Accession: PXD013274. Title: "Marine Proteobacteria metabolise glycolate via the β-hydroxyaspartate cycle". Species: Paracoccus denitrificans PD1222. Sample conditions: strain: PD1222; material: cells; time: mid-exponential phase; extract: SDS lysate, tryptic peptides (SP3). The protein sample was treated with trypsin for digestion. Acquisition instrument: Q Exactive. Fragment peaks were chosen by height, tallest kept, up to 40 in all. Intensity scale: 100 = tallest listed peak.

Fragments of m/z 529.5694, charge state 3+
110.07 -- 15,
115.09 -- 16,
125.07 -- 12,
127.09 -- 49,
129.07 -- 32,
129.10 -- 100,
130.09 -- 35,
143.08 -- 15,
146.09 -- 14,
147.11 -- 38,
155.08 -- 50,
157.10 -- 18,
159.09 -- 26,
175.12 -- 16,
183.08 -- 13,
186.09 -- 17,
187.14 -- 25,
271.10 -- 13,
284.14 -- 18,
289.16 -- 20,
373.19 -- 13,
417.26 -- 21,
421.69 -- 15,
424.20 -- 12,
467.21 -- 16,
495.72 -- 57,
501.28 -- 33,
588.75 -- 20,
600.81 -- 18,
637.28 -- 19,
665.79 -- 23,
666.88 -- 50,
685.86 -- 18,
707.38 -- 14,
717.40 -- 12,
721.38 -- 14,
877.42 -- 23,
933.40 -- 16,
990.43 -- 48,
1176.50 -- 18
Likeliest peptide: AGQGPWGGGGDDDKGGR
Probability: 99%
Chemical formula: C64H95N23O25
Precursor error: -0.4 ppm
Bonds covered: 9 of 16
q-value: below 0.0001
Stretches of unproven order: A1-G2, G8-D13
Labelled peaks: b2+ at 129.07; immonium W at 159.09; y1+ at 175.12; y3+ at 289.16; y4+ at 417.26; y10++ at 467.21; y11++ at 495.72; y12++ at 588.75; y13++ at 637.28; y14++ at 665.79; y10+ at 933.40; y11+ at 990.43; y12+ at 1176.50